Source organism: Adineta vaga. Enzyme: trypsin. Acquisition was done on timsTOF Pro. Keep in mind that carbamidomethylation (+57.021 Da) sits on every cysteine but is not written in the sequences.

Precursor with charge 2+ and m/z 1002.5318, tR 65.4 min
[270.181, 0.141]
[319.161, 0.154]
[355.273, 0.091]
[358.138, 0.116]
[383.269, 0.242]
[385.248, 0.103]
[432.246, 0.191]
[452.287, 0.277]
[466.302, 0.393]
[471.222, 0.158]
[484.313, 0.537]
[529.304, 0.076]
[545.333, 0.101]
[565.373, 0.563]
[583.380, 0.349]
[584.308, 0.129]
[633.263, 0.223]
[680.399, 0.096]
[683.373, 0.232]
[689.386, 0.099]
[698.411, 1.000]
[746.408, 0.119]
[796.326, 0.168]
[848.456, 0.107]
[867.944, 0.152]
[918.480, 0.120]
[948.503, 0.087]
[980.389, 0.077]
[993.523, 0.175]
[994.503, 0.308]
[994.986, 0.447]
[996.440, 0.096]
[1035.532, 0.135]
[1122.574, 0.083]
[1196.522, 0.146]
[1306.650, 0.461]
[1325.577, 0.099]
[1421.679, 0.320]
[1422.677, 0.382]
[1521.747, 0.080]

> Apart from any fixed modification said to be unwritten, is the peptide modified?
No, nothing to report.

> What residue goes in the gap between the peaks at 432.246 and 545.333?
The gap comes to 113.087. The residue that fits is leucine or isoleucine (L/I), residue mass 113.084.

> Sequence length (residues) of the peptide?
The peptide is 21 residues long.

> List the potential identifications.
1. VAVLTVDPSSSTTGGSILGDK - confident, 99%

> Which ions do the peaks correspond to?
b3 = 270.181 | y3 = 319.161 | a4 = 355.273 | b4 = 383.269 | internal AVLT = 385.248 | y4 = 432.246 | b5-H2O = 466.302 | b5 = 484.313 | y5 = 545.333 | b6-H2O = 565.373 | b6 = 583.380 | b7-H2O = 680.399 | y7 = 689.386 | b7 = 698.411 | y8 = 746.408 | y18++ = 867.944 | y10 = 948.503 | p-H2O++ = 993.523 | y11 = 1035.532 | y12 = 1122.574 | y14 = 1306.650 | y15 = 1421.679 | y15 13C = 1422.677

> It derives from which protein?
Uncharacterized protein (EDS130_LOCUS30549, A0A815DYY5, Adineta ricciae), residues 107 to 127; the same sequence is also encoded elsewhere (other genes: 7).

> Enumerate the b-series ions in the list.
b3, b4, b5, b6 and b7.

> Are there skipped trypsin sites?
None were missed.

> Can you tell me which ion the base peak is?
That's b7 at m/z 698.411, in other words the first 7 residues (VAVLTVD), charge 1+.